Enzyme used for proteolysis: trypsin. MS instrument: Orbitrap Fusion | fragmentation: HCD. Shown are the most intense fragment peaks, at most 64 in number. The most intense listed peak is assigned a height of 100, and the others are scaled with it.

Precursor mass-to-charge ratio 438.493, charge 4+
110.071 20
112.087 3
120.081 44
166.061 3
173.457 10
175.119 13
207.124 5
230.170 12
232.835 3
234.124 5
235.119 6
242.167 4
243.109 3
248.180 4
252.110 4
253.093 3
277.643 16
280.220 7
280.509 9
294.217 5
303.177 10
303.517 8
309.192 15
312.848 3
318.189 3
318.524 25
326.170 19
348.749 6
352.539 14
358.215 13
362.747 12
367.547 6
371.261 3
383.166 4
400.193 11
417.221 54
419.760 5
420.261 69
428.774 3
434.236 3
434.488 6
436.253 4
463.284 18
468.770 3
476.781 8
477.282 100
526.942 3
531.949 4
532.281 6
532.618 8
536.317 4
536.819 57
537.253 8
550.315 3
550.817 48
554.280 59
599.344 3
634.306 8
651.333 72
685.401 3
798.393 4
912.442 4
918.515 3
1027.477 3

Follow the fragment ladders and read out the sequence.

For the precursor at m/z 438.493 in charge state 4+, the neutral mass is 1749.943 Da.

y ladder as read from the C-terminus, with water plus a proton (19.018) as the base:
y1 175.119: +156.101 = R
y2 303.177: +128.058 = Q
y3 417.221: +114.044 = N
y4 554.280: +137.059 = H
y5 651.333: +97.053 = P
y6 798.393: +147.060 = F
y7 912.442: +114.049 = N
y8 1027.477: +115.035 = D
End of the y ladder to MH+: 723.47 = possibly H + K(+229.16), after taking off the terminal +229.16

Together the steps give [723.47]DNFPHNQR, with each open stretch written as its mass.

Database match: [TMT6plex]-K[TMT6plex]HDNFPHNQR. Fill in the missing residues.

[TMT6plex]-K[TMT6plex]H weighs 723.480, for the gap of 723.47.
Calculated mass 1749.943 Da; observed 1749.943 Da.

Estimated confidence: very strong
Peak assignments: 175.119 y(1) +R, 303.177 y(2) +Q, 417.221 y(3) +N, 554.280 y(4) +H, 277.643 y(4)²⁺, 651.333 y(5) +P, 326.170 y(5)²⁺, 798.393 y(6) +F, 912.442 y(7) +N, 1027.477 y(8) +D, 294.217 b(1)²⁺ +[TMT6plex]-K[TMT6plex], 362.747 b(2)²⁺ +H, 242.167 b(2)³⁺, 420.261 b(3)²⁺ +D, 280.509 b(3)³⁺, 477.282 b(4)²⁺ +N, 318.524 b(4)³⁺, 550.817 b(5)²⁺ +F, 367.547 b(5)³⁺, 599.344 b(6)²⁺ +P, 400.193 y(3)-NH3, 537.253 y(4)-NH3, 634.306 y(5)-NH3, 468.770 b(4)-NH3²⁺, 434.236 p-NH3⁴⁺, 207.124 internal-PH-CO, 235.119 internal-PH, 243.109 internal-NQ, 252.110 internal-HN, 253.093 internal-HD, 110.071 H immonium, 112.087 R-NH3 immonium, 120.081 F immonium, 230.170 tag ion, 434.488 p-NH3⁴⁺ isotope